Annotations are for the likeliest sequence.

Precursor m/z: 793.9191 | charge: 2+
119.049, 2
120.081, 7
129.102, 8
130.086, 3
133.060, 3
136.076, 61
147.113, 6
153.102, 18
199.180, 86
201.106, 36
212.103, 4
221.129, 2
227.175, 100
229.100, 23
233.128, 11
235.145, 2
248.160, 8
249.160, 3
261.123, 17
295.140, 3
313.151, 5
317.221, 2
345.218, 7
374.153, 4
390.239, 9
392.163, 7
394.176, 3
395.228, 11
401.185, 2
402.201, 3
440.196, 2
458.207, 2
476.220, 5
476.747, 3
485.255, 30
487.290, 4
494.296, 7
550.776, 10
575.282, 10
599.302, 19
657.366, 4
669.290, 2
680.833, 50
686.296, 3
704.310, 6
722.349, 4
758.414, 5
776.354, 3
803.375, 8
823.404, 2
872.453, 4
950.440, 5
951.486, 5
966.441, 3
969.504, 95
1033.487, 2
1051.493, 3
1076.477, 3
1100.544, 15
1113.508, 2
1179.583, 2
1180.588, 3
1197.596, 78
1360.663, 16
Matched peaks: 147.113 y1 +K, 248.160 y2 +T, 395.228 y3 +F, 494.296 y4 +V, 657.366 y5 +Y, 758.414 y6 +T, 872.453 y7 +N, 969.504 y8 +P, 485.255 y8++, 1100.544 y9 +M, 550.776 y9++, 1197.596 y10 +P, 599.302 y10++, 1360.663 y11 +Y, 680.833 y11++, 227.175 b2 +LI, 390.239 b3 +Y, 487.290 b4 +P, 129.102 y1-H2O, 130.086 y1-NH3, 951.486 y8-H2O, 476.747 y8-NH3++, 1179.583 y10-H2O, 199.180 a2, 201.106 int. PM-CO, 212.103 int. PN, 229.100 int. PM, 233.128 int. YP-CO, 261.123 int. YP, 295.140 int. PNT-H2O, 313.151 int. PNT, 392.163 int. YPM, 440.196 int. PMPN, 575.282 int. PNTYV, 704.310 int. PMPNTY, 722.349 int. PNTYVF, 120.081 imm(F), 136.076 imm(Y), 1180.588 y10-H2O M+1
Candidates, best first:
#1 LIYPMPNTYVFTK (secure)
PTMs: none; Elemental formula: C77H115N15O19S; Monoisotopic mass: 1585.8214 Da; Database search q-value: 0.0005; Residues whose order the peaks leave open: none

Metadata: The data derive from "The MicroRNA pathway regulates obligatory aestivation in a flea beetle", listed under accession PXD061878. Sample species: Psylliodes chrysocephalus. Digestion was done with trypsin. Acquisition: HCD on Q Exactive.